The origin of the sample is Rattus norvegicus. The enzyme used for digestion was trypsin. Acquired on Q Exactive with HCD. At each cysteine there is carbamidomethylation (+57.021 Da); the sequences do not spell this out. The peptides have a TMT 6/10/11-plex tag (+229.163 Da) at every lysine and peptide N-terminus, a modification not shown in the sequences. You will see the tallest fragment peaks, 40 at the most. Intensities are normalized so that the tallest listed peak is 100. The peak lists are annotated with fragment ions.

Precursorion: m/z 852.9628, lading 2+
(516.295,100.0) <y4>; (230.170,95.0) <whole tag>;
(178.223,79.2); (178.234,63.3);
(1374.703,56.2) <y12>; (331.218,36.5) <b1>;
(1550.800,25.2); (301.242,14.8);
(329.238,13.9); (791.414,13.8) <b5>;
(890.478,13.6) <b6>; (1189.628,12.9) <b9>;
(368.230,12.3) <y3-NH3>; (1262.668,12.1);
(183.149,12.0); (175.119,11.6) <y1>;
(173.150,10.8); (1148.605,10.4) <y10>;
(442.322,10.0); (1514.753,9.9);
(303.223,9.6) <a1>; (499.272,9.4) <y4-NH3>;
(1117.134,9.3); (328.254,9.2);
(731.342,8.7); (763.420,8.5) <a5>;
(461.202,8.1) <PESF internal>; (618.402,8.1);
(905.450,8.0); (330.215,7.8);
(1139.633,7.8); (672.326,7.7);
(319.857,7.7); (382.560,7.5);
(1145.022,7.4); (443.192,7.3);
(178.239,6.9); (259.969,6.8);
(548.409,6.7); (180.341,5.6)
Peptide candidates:
1. TPESFVLADMPIR - 0.99
Modified residues: only the fixed ones
Monoisotopic mass: 1703.9119 Da
Precursor error: -0.5 ppm
Backbone bonds with an ion: 6 of 12
Precursor neutral mass: 1703.911 Da
Residues whose order the peaks leave open: P2-E3, S4-F5, L7-D9, M10-I12